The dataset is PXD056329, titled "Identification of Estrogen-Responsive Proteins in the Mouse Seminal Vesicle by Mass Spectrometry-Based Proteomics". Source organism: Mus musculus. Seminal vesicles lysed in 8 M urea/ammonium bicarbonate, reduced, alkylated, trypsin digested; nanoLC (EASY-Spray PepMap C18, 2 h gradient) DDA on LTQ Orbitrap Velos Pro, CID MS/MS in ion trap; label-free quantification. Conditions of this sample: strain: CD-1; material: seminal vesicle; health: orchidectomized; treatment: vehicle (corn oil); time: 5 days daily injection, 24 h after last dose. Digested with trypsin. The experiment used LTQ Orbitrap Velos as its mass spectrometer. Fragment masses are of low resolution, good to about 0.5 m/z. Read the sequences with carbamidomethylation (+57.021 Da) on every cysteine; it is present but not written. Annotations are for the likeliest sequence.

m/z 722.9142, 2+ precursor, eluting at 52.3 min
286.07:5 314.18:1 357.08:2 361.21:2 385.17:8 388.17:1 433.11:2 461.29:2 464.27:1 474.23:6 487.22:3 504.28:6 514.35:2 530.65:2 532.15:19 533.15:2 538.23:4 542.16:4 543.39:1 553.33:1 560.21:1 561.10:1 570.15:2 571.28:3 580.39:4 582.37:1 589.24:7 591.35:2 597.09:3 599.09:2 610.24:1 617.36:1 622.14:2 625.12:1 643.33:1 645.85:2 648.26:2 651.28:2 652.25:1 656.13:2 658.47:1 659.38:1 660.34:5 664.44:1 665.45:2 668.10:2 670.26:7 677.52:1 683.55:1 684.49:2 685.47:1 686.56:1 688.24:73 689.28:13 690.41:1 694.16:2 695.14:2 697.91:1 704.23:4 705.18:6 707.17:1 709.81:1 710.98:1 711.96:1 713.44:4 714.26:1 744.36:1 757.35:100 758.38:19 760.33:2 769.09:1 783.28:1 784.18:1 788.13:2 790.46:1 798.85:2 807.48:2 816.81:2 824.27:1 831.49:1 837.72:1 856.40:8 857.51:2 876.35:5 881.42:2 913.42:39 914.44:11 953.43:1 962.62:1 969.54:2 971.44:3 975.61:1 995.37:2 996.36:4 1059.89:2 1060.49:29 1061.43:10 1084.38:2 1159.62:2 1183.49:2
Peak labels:
y7: 757.35
b7: 688.24
y9: 913.42
y10: 1060.49
y7 isotope: 758.38
b5: 532.15
b7 isotope: 689.28
y9 isotope: 914.44
y10 isotope: 1061.43
y8: 856.40
b4: 385.17
b7-H2O: 670.26
b6: 589.24
y4: 474.23
a5: 504.28
y6: 660.34
b3: 286.07
y11++: 580.39
b10: 971.44
a4: 357.08
y3: 361.21
b5 isotope: 533.15
y8 isotope: 857.51
b12: 1183.49
Rank 1: ADVVFGVPSVIVSR
Confidence: near certain, 99%
Also possible: -
Mods: none
Elemental formula: C66H109N17O19
Calculated monoisotopic mass: 1443.8086 Da
Matched intensity: 73%
Protein match: Carboxylesterase 1D (Ces1d, Q8VCT4)
Position in protein: 420-433
Neutral mass: 1443.814 Da
Peptide ends: one end was not made by the enzyme
Residues whose order the peaks leave open: A1-V3, S9-V10, S13-R14